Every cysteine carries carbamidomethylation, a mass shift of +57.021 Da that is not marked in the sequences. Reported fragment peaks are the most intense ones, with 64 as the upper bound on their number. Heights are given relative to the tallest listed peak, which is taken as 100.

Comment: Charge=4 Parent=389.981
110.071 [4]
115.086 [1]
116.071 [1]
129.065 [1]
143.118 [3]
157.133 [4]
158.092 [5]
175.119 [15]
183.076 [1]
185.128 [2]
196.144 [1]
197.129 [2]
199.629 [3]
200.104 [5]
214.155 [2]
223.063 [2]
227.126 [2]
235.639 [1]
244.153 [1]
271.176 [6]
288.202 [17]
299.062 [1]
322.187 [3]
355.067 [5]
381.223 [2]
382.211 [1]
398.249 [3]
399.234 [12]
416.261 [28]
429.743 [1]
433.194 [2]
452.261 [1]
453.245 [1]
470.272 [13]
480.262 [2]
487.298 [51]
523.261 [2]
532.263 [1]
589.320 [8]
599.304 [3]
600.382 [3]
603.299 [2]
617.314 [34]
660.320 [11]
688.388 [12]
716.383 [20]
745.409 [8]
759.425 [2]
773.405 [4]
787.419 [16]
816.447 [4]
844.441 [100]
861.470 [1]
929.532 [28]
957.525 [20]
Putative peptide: ALHGTHVAGIIAQIR
Chance of being right: 99%
Mods: none
Chemical formula: C69H117N23O18
Monoisotopic mass: 1555.8947 Da
Matched intensity: 88%
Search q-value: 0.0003
Organism: Flavobacterium johnsoniae
Measured neutral mass: 1555.895 Da
Residues the ladder does not order: A1-L2, G4-H6
Assignments: b9 (844.441), y4 (487.298), b6 (617.314), y3 (416.261), a10 (929.532), b7 (716.383), b10 (957.525), y2 (288.202), b8 (787.419), y1 (175.119), y4-17 (470.272), y3-17 (399.234), a7 (688.388), a6 (589.320), y2-17 (271.176), y1-17 (158.092), internal AQ (200.104), immonium H (110.071), a9 (816.447), a2 (157.133), y5 (600.382), y3-18 (398.249), b3 (322.187), b6-18 (599.304), b2 (185.128), b12(3+) (381.223), internal HGTH (433.194), a8 (759.425), internal AG (129.065), y4-17(2+) (235.639), y4(2+) (244.153)

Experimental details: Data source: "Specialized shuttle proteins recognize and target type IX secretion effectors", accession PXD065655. Biological source: Flavobacterium johnsoniae. The sample: strain: CJ1827 (streptomycin-resistant derivative of ATCC 17061); material: cell lysate; medium: Casitone Yeast Extract (CYE); extract: anti-GFP co-immunoprecipitation after DSSO cross-linking. Digestion of the proteins employed trypsin. Analysis was carried out on Q Exactive Plus. Multiply charged fragments may be listed at their singly charged m/z, since the data were charge-deconvoluted.